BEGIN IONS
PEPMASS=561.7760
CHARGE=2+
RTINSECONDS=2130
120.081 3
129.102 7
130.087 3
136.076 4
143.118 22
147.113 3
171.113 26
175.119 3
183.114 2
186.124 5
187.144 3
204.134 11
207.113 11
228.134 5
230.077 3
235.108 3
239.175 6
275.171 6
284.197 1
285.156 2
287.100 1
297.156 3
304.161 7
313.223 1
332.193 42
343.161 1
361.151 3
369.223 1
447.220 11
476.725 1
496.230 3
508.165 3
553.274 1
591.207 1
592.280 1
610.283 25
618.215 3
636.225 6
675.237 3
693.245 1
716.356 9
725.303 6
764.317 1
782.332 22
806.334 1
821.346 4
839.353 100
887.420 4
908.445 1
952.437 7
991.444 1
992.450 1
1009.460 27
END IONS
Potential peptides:
1) IGIGGDYDGAGK, probability 0.99
Mods: none; Chemical formula: C48H75N13O18; Error: +1.9 ppm; Explained intensity: 81%; Backbone bonds with an ion: 11 of 11; Species: Homo sapiens; Order not shown by the fragments: none
Fragment annotation: 839.353 -> y9; 332.193 -> y4; 1009.460 -> y11; 171.113 -> b2; 610.283 -> y6; 143.118 -> a2; 782.332 -> y8; 204.134 -> y2; 447.220 -> y5; 952.437 -> y10; 129.102 -> y1-H2O; 275.171 -> y3; 725.303 -> y7; 186.124 -> y2-H2O; 228.134 -> int GIG; 821.346 -> y9-H2O; 136.076 -> imm Y; 147.113 -> y1; 130.087 -> y1-NH3; 496.230 -> y11-H2O²⁺; 230.077 -> int GGD; 285.156 -> int GIGG; 284.197 -> b3; 992.450 -> y11-H2O 13C; 343.161 -> int IGGD; 764.317 -> y8-H2O; 991.444 -> y11-H2O; 476.725 -> y10²⁺

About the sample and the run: The sample derives from Homo sapiens. Fragmentation used: HCD.